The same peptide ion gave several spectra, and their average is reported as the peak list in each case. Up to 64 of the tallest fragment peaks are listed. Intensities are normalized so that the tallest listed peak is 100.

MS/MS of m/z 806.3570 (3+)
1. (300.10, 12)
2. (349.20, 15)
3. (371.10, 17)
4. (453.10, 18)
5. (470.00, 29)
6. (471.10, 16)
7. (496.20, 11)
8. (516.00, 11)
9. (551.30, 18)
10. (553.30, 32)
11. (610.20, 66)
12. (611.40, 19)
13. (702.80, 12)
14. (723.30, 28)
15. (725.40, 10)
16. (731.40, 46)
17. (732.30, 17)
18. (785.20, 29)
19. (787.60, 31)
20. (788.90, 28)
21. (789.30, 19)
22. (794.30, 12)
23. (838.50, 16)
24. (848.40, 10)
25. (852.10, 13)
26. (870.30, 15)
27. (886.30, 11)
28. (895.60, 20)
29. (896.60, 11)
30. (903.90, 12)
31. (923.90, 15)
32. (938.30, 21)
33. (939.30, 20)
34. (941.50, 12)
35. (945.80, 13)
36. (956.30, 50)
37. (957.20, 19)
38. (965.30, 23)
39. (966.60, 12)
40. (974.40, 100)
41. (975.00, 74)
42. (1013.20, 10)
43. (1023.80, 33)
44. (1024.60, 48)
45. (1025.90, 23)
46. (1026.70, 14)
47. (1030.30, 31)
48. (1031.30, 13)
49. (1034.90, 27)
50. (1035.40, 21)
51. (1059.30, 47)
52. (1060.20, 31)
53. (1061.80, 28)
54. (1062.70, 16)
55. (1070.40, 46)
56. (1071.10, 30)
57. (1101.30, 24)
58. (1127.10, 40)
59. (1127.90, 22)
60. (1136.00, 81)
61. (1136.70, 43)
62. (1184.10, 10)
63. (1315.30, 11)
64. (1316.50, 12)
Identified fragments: y3 = 349.20, y4 = 496.20, y5 = 553.30, y6 = 610.20, y7 = 723.30, y8 = 870.30, y9 = 1030.30, y10 = 1101.30, y13++ = 702.80, y14++ = 731.40, y15++ = 787.60, y16++ = 838.50, y18++ = 945.80, y19++ = 974.40, y20++ = 1023.80, y21++ = 1059.30, b3 = 300.10, b4 = 371.10, b5 = 470.00, b10 = 956.30, b14 = 1316.50, b21++ = 1034.90, b22++ = 1070.40, b23++ = 1136.00, b5-NH3 = 453.10, b10-H2O = 938.30, b19-H2O++ = 923.90, b21-H2O++ = 1025.90, b23-H2O++ = 1127.10, y17++ or b18-H2O++ = 895.60, b11 or y9-NH3 = 1013.20, b10 isotope = 957.20, y9 isotope = 1031.30
Putative IDs: {"NGQAVGTNTIGSSEAC[Carbamidomethyl]M[Oxidation]LGGM[Oxidation]AMK": "95%", "NGQAVGTNTIGSSEAC[Carbamidomethyl]M[Oxidation]LGGMAM[Oxidation]K": "5%"}
The doubt is over which residue is modified.
PTMs: carbamidomethylation on C16, oxidation on M17 and oxidation on M21
Elemental formula: C94H161N29O37S4
Order not fixed by the main ion series: N1-Q3, T7-N8, S12-E14

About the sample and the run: The sample was obtained from Escherichia coli. Precursors were fragmented using CID. Low-resolution MS/MS; allow 0.5 m/z on fragment masses.